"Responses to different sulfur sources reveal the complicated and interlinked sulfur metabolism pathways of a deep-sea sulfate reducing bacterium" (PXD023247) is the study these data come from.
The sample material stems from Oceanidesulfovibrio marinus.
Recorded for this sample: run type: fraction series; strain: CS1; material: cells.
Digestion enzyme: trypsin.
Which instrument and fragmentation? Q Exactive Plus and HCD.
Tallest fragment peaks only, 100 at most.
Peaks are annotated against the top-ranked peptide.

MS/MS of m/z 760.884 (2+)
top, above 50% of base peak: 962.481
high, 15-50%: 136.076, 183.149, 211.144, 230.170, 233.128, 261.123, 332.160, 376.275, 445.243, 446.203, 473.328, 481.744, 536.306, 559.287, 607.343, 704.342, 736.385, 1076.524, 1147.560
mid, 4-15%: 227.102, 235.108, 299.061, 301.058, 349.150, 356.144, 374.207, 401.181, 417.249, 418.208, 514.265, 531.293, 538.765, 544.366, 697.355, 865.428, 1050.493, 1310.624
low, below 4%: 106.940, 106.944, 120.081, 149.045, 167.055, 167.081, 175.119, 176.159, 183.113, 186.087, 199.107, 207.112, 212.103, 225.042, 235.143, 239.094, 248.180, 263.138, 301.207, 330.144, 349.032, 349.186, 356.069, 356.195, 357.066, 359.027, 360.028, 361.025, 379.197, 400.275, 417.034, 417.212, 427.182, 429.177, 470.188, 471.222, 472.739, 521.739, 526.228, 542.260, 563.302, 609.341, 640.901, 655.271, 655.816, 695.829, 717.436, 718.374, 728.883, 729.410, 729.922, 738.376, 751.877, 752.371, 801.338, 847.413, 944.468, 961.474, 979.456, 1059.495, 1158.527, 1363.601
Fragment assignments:
mz,ion
136.076,imm. Y
183.149,a2
186.087,int AN
199.107,int PE-CO
207.112,int YA-CO
211.144,b2
212.103,int NP
227.102,int PE
230.170,whole tag
233.128,int PY-CO
235.108,int YA
261.123,int PY
332.160,int PYA
349.150,int YAN
356.144,int PEE
356.195,b3-H2O
374.207,b3
376.275,y1
417.249,a4
427.182,int PEEA
445.243,b4
446.203,int PYAN
470.188,int NPEE
472.739,y6-H2O(2+)
481.744,y6(2+)
531.293,a5
536.306,y2
538.765,y7(2+)
542.260,b5-NH3
559.287,b5
607.343,y3
655.816,y9(2+)
695.829,y10-NH3(2+)
704.342,y10(2+)
718.374,y4-H2O
736.385,y4
751.877,precursor-H2O(2+)
752.371,precursor-NH3(2+)
847.413,y5-H2O
865.428,y5
944.468,y6-H2O
962.481,y6
1059.495,y7-NH3
1076.524,y7
1147.560,y8
1310.624,y9
Matches:
#1 IPYANPEEAC[+57.0215]K[+229.1629], probability 0.99
Monoisotopic mass: 1519.7544 Da | Intensity explained: 79% | Backbone bonds with an ion: 10 of 10 | Taxon: Oceanidesulfovibrio marinus | Measured neutral mass: 1519.753 Da | Order taken from the database: none